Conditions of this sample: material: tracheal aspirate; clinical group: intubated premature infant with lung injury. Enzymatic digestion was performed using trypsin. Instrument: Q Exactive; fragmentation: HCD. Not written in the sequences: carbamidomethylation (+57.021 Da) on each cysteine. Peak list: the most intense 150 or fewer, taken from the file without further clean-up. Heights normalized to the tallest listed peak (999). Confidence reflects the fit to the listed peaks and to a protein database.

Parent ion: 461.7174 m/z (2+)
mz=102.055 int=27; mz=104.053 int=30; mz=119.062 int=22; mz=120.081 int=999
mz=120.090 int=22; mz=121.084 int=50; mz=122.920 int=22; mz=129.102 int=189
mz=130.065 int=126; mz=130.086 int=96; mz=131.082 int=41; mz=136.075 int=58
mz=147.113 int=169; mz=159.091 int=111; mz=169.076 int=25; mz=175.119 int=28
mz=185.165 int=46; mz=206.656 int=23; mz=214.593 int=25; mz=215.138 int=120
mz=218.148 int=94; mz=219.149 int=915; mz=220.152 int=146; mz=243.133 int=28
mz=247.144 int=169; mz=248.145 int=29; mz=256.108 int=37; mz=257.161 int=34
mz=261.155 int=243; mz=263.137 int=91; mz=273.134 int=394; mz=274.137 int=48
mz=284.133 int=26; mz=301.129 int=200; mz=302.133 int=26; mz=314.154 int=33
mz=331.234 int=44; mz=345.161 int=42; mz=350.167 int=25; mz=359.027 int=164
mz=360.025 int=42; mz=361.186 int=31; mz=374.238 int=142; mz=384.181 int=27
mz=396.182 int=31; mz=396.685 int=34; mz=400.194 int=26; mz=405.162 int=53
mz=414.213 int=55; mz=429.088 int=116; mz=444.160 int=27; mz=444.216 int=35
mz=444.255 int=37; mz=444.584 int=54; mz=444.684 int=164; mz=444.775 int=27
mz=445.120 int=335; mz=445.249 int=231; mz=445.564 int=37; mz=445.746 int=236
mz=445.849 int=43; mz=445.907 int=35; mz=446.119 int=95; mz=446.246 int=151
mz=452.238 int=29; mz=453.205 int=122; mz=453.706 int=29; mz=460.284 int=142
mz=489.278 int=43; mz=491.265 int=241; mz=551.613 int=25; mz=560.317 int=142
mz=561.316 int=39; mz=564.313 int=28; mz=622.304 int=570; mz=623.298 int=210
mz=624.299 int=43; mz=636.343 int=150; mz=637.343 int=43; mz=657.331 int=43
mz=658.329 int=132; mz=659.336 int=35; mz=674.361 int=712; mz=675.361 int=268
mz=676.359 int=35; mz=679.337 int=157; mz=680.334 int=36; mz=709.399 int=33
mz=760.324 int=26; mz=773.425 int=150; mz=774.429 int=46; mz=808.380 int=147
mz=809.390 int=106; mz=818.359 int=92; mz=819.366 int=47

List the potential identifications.
NWMCLAK
Confidence: near certain

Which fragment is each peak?
y(5) (622.304); a(2) (273.134); y(4) (491.265); b(2) (301.129); y(1)-H2O (129.102); y(1) (147.113); y(6) (808.380); p-NH3++ (453.205); immonium W (159.091); y(6) 13C (809.390); y(1)-NH3 (130.086); y(2) (218.148); int(MCL) (405.162); a(2) 13C (274.137); y(3) (331.234); int(CLA) (345.161); y(6)-NH3++ (396.182); immonium M (104.053); p-NH3++ 13C (453.706); b(2) 13C (302.133)